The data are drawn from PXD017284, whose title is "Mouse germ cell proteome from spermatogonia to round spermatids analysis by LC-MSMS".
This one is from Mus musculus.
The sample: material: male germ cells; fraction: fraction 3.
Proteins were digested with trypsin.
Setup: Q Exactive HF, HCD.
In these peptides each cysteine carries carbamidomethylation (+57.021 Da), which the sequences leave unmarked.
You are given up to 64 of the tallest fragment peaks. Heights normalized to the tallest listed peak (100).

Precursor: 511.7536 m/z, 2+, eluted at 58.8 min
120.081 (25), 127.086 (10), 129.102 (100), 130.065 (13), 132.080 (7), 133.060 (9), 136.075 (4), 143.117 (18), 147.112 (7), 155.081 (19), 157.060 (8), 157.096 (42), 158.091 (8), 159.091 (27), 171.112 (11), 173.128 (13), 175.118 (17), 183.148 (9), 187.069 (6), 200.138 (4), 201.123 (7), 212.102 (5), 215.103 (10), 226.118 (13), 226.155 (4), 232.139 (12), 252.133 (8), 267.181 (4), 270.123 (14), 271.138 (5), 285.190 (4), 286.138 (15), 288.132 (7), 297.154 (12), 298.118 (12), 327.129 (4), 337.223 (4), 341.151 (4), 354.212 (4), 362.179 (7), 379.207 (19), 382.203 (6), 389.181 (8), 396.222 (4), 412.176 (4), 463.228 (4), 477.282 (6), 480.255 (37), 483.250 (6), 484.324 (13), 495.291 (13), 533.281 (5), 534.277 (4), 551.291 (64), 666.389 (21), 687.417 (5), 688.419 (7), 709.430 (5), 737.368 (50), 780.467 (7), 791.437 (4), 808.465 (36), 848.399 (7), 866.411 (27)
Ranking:
1. GVEWATFGR | almost certain
Mods: none
Chemical formula: C47H67N13O13
Calculated monoisotopic mass: 1021.4981 Da
Mass error: -5.4 ppm
Measured neutral mass: 1021.493 Da
Residues the ladder does not order: G1-V2
Peak assignments: {"F immonium": 120.081, "a2": 129.102, "b2": 157.096, "y1-NH3": 158.091, "W immonium": 159.091, "y1": 175.118, "y2": 232.139, "b3": 286.138, "y3-NH3": 362.179, "y3": 379.207, "y4-NH3": 463.228, "y4": 480.255, "y5-H2O": 533.281, "y5": 551.291, "y6": 737.368, "y7": 866.411}